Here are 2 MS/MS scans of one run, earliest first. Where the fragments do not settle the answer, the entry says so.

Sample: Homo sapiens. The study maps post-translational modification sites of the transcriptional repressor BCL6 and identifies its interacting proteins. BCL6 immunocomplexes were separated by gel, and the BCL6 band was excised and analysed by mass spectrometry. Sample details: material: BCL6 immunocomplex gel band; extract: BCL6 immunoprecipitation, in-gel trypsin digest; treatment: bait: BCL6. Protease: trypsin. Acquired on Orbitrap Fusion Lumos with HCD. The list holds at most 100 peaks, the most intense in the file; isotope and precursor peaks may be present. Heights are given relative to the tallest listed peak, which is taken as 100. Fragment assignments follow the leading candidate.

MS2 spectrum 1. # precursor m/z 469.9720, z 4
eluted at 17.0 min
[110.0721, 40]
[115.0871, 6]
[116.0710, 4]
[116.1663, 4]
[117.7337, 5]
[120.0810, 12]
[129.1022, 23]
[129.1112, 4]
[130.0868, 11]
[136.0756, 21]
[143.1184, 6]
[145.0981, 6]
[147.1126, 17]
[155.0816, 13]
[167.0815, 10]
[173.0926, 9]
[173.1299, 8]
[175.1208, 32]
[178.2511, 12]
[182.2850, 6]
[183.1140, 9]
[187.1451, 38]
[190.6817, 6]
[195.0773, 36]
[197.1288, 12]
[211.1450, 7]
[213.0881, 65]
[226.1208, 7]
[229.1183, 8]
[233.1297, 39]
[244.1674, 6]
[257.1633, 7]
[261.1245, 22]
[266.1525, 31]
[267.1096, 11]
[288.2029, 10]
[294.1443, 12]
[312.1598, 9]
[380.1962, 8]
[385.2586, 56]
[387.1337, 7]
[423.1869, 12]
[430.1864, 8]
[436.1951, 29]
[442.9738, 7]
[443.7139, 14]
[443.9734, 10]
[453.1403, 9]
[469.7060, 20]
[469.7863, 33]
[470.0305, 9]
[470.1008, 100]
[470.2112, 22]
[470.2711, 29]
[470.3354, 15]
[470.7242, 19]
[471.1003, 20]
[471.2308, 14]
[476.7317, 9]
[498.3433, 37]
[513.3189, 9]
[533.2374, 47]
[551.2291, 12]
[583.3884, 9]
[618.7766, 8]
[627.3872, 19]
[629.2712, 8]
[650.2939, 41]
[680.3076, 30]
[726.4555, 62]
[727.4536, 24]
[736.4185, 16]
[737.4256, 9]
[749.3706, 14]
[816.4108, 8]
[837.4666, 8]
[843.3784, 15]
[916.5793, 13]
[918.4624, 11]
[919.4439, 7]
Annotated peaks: nothing assigned
Leading candidate: none found

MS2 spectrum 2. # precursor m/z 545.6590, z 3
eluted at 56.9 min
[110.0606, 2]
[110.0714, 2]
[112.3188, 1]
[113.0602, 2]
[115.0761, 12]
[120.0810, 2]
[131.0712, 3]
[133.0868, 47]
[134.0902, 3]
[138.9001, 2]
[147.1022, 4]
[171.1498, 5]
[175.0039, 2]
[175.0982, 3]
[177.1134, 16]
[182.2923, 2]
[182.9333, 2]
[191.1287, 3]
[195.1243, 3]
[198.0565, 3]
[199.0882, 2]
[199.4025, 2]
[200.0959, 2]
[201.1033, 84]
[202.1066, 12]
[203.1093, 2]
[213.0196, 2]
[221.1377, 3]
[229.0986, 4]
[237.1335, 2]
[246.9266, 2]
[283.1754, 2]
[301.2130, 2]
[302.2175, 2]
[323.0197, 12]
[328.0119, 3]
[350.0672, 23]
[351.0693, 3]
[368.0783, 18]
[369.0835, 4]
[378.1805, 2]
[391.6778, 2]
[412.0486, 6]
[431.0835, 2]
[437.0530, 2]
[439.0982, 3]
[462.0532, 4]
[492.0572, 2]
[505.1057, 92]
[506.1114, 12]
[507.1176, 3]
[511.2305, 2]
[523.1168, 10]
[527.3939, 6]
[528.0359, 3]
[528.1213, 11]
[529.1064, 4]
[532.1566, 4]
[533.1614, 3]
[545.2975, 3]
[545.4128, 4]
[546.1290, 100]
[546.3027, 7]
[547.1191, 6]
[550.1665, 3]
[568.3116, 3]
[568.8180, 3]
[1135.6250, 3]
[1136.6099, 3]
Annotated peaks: nothing assigned
Leading candidate: no reliable match